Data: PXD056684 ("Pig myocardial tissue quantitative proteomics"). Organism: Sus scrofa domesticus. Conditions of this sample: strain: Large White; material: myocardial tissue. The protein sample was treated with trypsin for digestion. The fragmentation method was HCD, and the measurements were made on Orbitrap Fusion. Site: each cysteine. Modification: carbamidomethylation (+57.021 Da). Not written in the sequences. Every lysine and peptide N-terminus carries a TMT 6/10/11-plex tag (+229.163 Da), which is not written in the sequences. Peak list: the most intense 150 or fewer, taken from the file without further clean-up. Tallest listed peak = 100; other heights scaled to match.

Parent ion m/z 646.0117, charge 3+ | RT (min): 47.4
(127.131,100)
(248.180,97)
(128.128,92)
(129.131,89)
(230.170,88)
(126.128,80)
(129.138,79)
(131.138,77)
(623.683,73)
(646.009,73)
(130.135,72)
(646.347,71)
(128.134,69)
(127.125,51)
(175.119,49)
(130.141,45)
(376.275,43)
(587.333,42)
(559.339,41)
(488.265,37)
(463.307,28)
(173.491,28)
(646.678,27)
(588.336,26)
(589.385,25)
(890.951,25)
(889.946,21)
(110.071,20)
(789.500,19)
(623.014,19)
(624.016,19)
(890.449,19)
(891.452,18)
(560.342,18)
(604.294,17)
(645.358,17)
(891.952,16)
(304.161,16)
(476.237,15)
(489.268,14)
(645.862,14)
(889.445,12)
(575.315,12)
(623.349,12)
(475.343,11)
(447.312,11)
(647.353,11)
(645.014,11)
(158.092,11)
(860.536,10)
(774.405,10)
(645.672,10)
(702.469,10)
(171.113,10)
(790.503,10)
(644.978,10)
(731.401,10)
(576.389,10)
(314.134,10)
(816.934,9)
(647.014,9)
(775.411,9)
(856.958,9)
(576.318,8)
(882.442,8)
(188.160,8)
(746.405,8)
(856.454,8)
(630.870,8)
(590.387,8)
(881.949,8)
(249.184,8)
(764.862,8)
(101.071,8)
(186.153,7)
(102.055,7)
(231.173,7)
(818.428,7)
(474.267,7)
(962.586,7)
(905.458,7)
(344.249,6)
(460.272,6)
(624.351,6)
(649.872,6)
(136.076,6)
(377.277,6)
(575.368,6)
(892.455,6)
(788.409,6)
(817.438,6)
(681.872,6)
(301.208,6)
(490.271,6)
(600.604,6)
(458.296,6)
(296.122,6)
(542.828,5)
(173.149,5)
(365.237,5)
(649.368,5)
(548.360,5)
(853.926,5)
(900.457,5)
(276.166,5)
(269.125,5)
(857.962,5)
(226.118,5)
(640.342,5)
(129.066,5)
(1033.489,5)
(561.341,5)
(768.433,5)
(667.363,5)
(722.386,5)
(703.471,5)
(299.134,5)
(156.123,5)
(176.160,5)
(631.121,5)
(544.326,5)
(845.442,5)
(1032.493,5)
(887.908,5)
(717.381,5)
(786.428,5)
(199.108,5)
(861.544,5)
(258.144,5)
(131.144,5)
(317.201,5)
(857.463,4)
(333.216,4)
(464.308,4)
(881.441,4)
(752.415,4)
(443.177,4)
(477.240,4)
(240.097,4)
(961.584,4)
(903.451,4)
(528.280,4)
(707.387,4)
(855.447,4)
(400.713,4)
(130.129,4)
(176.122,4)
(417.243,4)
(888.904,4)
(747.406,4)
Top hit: MDQITAQKEEER (90%)
Calculated mass: 1935.0137 Da | Error: -0.2 ppm | Explained intensity: 49% | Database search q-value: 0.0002 | Taxon: Sus scrofa | Neutral mass: 1935.013 Da | Order not fixed by the main ion series: A6-E9
Peak assignments: 127.131 reporter ion, 128.128 reporter ion, 129.131 reporter ion, 230.170 cleaved tag, 126.128 reporter ion, 129.138 reporter ion, 131.138 reporter ion, 646.009 precursor³⁺, 130.135 reporter ion, 646.347 precursor³⁺+i, 128.134 reporter ion, 127.125 reporter ion, 175.119 y1, 130.141 reporter ion, 646.678 precursor³⁺+2i, 604.294 b3, 304.161 y2, 476.237 b2, 158.092 y1-NH3, 816.934 b10²⁺, 647.014 precursor³⁺+3i, 101.071 imm(Q), 102.055 imm(E), 231.173 cleaved tag+i, 818.428 b5, 788.409 y11²⁺, 817.438 b10²⁺+i, 722.386 y10-NH3²⁺, 717.381 b4, 131.144 reporter ion, 333.216 a1, 752.415 b9²⁺, 477.240 b2+i, 130.129 reporter ion, 176.122 y1+i